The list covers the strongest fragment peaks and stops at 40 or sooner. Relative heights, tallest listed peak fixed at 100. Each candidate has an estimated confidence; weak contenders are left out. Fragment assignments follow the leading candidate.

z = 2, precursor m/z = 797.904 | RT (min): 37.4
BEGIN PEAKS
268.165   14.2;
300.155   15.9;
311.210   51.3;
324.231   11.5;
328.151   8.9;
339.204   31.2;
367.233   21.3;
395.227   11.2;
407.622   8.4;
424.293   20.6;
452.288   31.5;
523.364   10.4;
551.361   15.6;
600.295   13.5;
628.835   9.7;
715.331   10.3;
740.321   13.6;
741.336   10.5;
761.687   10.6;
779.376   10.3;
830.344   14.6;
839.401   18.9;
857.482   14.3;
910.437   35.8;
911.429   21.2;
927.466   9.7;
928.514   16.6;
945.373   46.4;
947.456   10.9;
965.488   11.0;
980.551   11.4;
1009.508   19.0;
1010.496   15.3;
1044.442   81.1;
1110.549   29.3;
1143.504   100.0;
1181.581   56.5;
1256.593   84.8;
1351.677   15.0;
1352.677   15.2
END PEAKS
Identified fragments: internal-GPI = 268.17, a4 = 311.21, b4 = 339.20, a5 = 424.29, b5 = 452.29, b6 = 551.36, y4 = 600.30, y5 = 715.33, y6 = 830.34, y7 = 945.37, y8 = 1044.44, y9 = 1143.50, y10 = 1256.59, y11-H2O = 1351.68, y11-NH3 = 1352.68
Best hit: AGPILVVDDDMFFR (99%)
Modifications: none
Elemental formula: C73H111N17O21S
Taxon: Myxococcus xanthus
Measured neutral mass: 1593.793 Da
Order taken from the database: A1-I4, M11-R14

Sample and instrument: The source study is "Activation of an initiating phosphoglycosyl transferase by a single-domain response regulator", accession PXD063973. Sample from Myxococcus xanthus DK 1622. Sample details: strain: DK1622 background; material: cells. Protein cleavage by trypsin. The fragmentation method was HCD, and the measurements were made on Orbitrap Exploris 480.